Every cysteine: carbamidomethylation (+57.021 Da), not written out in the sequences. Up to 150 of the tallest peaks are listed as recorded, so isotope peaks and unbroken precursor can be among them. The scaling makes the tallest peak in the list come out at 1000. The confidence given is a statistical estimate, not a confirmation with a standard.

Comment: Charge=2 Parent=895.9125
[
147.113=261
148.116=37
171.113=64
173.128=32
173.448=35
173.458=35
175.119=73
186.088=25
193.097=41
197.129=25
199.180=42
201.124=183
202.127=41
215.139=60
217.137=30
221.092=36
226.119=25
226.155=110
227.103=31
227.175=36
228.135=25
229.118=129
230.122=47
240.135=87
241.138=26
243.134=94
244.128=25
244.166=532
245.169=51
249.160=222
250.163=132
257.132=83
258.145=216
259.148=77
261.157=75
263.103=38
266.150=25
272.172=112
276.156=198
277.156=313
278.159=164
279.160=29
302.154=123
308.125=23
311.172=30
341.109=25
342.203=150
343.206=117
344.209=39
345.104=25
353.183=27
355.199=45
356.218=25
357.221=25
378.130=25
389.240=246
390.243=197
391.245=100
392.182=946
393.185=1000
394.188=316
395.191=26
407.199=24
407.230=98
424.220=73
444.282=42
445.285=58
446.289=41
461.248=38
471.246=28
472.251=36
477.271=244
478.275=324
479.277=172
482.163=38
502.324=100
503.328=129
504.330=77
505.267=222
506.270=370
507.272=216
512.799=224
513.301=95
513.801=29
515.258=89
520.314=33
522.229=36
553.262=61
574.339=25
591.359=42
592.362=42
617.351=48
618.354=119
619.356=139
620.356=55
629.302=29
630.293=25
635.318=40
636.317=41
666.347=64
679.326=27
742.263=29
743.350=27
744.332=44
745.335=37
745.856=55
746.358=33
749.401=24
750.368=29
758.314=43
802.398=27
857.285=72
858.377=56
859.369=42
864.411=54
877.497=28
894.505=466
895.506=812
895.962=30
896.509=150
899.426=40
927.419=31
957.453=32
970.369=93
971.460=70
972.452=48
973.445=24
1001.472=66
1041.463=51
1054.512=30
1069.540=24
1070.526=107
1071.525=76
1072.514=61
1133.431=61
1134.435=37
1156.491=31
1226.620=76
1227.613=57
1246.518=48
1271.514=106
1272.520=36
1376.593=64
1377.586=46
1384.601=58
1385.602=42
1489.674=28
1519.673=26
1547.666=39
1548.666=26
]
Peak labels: y1 +K = 147.113, y2 +P = 244.166, y3 +Y = 407.230, y4 +I = 520.314, y6 +N(deam)D = 750.368, y7 +N = 864.411, y8 +H = 1001.472, y9 +A = 1072.514, y12 +GSC = 1376.593, y13 +L = 1489.674, b2 +GL = 171.113, b3 +M = 302.154, b9 = 927.419, b10 +N = 1041.463, b11 +N(deam) = 1156.491, b12 +D = 1271.514, b13 +I = 1384.601, b14 +Y = 1547.666, y2-H2O = 226.155, a9 = 899.426, a14 = 1519.673, y1 13C = 148.116, y2 13C = 245.169, b12 13C = 1272.520, y12 13C = 1377.586, b13 13C = 1385.602, b14 13C = 1548.666
Call: GLMLGSCAHNN(deam)DIYPK (confidence 0.95)
Modified residues: deamidation on N11
Elemental formula: C76H119N21O25S2
Calculated monoisotopic mass: 1789.8127 Da
Mass error: -1.3 ppm
Cleavages seen: 12 of 15
Source protein: Metallo-beta-lactamase domain protein (fprA, D5RFV7)
Residues: 307-322
Neutral mass: 1789.810 Da
Order not shown by the fragments: G1-L2, G5-C7

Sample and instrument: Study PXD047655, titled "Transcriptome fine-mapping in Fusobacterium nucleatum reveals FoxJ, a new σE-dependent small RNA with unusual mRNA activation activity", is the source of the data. The material is from Fusobacterium nucleatum subsp. nucleatum ATCC 23726. The proteins underwent trypsin digestion. MS/MS on Orbitrap Fusion, fragmentation by HCD.